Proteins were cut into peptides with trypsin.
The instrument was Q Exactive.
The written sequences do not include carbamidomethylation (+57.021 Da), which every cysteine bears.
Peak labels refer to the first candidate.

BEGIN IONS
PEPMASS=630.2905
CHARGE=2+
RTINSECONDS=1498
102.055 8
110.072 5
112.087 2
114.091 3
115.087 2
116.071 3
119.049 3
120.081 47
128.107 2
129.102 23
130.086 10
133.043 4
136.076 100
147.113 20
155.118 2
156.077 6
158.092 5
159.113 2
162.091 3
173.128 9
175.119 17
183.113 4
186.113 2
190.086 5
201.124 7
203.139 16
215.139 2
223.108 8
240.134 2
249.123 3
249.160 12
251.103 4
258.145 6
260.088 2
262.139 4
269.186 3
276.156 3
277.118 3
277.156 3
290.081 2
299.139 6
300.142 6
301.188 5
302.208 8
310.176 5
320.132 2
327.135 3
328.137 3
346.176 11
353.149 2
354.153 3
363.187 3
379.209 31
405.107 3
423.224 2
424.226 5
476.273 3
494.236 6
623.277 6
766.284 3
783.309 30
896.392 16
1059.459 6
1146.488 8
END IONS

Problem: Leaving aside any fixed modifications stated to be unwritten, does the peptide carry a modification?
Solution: No reportable modification.

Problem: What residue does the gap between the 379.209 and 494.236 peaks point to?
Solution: A gap of 115.027 fits aspartate (D), residue mass 115.027.

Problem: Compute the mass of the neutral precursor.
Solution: 1258.566 Da, the result of (m/z minus 1.00728) times 2.

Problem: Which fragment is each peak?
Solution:
175.119 → y1
379.209 → y3
494.236 → y4
623.277 → y5
783.309 → y6
896.392 → y7
1059.459 → y8
1146.488 → y9
201.124 → b2
158.092 → y1-17
766.284 → y6-17
183.113 → b2-18
346.176 → b3-18
173.128 → a2
223.108 → SY-28 internal
249.160 → YI-28 internal
251.103 → SY internal
277.156 → YI internal
290.081 → CE internal
405.107 → CED internal
102.055 → immonium E
112.087 → immonium R-17
120.081 → immonium F
133.043 → immonium C(cam)
136.076 → immonium Y

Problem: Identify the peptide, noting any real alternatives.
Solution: LSYICEDGFR
P(correct): 0.99

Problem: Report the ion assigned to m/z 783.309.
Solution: Peak at m/z 783.309, assigned y6: the last 6 residues (CEDGFR), charge 1+.

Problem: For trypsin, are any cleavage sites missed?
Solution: It has none.

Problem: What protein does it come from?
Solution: Sushi domain-containing protein (LOC100060815, A0A5F5PIA9), residues 720 to 729.